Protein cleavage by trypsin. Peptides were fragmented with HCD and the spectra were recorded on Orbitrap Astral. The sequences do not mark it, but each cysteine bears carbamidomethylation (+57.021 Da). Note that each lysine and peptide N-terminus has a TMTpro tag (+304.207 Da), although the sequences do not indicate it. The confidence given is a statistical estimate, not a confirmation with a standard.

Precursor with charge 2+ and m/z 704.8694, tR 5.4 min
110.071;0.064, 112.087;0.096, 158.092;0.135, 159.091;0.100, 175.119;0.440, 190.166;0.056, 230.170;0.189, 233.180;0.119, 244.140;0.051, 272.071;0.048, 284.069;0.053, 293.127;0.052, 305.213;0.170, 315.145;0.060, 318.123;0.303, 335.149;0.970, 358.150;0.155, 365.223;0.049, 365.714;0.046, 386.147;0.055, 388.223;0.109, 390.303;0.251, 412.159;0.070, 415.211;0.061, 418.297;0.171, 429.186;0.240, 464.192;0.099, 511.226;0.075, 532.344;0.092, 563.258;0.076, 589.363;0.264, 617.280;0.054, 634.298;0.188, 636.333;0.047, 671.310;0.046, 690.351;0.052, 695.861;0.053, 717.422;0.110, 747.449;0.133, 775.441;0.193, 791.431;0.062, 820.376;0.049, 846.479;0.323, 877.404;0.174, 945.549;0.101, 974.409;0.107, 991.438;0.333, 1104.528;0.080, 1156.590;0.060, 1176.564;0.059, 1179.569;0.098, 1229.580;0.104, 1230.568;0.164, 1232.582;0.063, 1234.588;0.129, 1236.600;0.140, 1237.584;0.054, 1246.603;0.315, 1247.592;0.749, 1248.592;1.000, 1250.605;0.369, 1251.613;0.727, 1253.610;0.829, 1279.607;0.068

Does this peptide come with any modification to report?
Nope.

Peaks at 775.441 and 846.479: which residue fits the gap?
Between the peaks lies a gap of 71.038, matching alanine (A), for which the residue mass is 71.037.

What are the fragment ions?
m/z 175.119: y1
m/z 335.149: y2
m/z 464.192: y3
m/z 563.258: y4
m/z 634.298: y5
m/z 820.376: y6
m/z 877.404: y7
m/z 991.438: y8
m/z 418.297: b1
m/z 532.344: b2
m/z 589.363: b3
m/z 775.441: b4
m/z 846.479: b5
m/z 945.549: b6
m/z 158.092: y1-NH3
m/z 318.123: y2-NH3
m/z 974.409: y8-NH3
m/z 390.303: a1
m/z 747.449: a4
m/z 695.861: prec-H2O^2+
m/z 315.145: int GWA
m/z 358.150: int NGW
m/z 429.186: int NGWA
m/z 112.087: imm R-NH3
m/z 159.091: imm W
m/z 305.213: tag ion

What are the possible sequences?
#1 INGWAVECR [very strong, 99%]

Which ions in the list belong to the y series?
y1, y2, y3, y4, y5, y6, y7 and y8.

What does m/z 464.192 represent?
What appears at m/z 464.192 is y3, namely the last 3 residues (ECR), charge 1+.

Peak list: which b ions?
b1, b2, b3, b4, b5 and b6.

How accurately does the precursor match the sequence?
The error is -0.8 ppm relative to the theoretical m/z of 704.8700.